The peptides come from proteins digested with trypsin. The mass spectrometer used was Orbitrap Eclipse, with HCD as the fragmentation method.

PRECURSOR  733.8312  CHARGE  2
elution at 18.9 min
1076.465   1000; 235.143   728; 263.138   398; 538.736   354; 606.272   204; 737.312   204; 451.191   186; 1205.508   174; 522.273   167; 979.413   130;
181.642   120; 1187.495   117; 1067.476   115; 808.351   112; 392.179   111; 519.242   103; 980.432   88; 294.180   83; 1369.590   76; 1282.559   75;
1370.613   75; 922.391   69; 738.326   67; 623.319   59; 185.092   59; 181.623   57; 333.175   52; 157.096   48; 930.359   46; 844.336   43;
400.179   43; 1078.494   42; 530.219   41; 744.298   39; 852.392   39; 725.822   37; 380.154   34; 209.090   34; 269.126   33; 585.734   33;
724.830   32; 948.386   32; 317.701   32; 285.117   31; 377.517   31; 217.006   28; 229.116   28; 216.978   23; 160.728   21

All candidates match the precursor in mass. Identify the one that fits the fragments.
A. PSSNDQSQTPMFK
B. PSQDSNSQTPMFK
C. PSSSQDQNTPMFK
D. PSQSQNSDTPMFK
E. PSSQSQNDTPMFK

E, i.e. PSSQSQNDTPMFK. Ion matches (b and y): 7 for A, 7 for B, 8 for C, 9 for D and 11 for E.

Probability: 99%
Fragment assignments: {"294.18": "y2", "522.27": "y4", "623.32": "y5", "852.39": "y7", "980.43": "y8", "1067.48": "y9", "1282.56": "y11", "1369.59": "y12", "185.09": "b2", "400.18": "b4", "844.34": "b8", "157.10": "a2", "724.83": "precursor-H2O^2"}